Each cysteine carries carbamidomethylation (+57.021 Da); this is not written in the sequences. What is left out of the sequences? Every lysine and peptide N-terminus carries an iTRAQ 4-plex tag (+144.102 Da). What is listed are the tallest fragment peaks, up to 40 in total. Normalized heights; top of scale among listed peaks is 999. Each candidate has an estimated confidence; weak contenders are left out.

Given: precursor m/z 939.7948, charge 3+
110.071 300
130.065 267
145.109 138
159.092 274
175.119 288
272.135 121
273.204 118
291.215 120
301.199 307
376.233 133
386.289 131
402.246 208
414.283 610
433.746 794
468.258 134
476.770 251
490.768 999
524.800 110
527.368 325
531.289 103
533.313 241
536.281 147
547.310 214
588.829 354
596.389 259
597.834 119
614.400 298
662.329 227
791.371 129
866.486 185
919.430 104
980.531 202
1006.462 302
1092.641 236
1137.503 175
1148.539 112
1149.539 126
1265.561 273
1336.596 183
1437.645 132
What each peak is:
imm. H: 110.07
cleaved tag: 145.11
imm. W: 159.09
y1+: 175.12
y2-NH3+: 272.14
a2+: 273.20
b2+: 301.20
b6++: 376.23
a3+: 386.29
y3+: 402.25
b3+: 414.28
b7++: 433.75
b8++: 490.77
b4+: 527.37
y4+: 531.29
b9++: 547.31
b10-H2O++: 588.83
b5-H2O+: 596.39
b10++: 597.83
b5+: 614.40
y5+: 662.33
y6+: 791.37
b7+: 866.49
y7+: 919.43
b8+: 980.53
y8+: 1006.46
y9+: 1137.50
y11+: 1265.56
y12+: 1336.60
y13+: 1437.65
ID: GVLLSHDNITWTAGAMSQEMEINR
Conf.: 99%
Next best: nothing close
Modified residues: only the fixed ones
Formula: C117[13C]3H193N34[15N]O39S2
Mass error: -2.9 ppm
Share of listed intensity explained: 82%
Protein: Long-chain-fatty-acid--CoA ligase ACSBG2 (Acsbg2, Q2XU92)

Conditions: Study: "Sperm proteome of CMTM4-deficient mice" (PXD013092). Origin (species): Mus musculus. Protease for the digest: trypsin. Instrument for these spectra: Q Exactive.